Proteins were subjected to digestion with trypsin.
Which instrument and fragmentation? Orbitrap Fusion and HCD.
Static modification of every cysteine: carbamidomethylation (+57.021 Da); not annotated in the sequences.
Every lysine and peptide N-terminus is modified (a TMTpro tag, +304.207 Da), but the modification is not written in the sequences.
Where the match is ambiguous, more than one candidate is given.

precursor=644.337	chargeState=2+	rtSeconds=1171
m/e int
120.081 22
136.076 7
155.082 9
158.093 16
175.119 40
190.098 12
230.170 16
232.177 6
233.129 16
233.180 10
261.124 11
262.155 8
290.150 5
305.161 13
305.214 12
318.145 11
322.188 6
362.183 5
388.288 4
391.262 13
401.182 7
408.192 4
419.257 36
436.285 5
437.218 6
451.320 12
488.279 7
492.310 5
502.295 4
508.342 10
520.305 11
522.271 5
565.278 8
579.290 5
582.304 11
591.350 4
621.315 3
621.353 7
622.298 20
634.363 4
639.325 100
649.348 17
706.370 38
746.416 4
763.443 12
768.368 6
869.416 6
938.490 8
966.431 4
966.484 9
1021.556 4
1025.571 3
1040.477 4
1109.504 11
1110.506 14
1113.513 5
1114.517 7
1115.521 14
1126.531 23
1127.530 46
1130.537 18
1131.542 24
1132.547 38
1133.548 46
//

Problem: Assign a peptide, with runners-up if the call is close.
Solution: NTEGPYFR
How sure: 0.99

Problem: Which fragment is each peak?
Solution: {"120.081": "immonium F", "136.076": "immonium Y", "155.082": "internal-GP", "158.093": "y1-NH3", "175.119": "y1", "233.129": "internal-PY-CO", "261.124": "internal-PY", "305.161": "y2-NH3", "305.214": "intact tag", "318.145": "internal-GPY", "322.188": "y2", "391.262": "a1", "408.192": "internal-PYF", "419.257": "b1", "492.310": "a2", "502.295": "b2-H2O", "520.305": "b2", "565.278": "y4-NH3", "582.304": "y4", "621.353": "a3", "622.298": "y5-NH3", "639.325": "y5", "649.348": "b3", "706.370": "b4", "768.368": "y6", "869.416": "y7", "938.490": "a6", "966.484": "b6"}

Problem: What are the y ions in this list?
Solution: y1, y2, y4, y5, y6 and y7.

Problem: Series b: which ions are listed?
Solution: b1, b2, b3, b4 and b6.

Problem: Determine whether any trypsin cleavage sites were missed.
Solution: There are none.

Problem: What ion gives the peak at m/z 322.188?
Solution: The peak at m/z 322.188 belongs to y2, i.e. the last 2 residues (FR), charge 1+.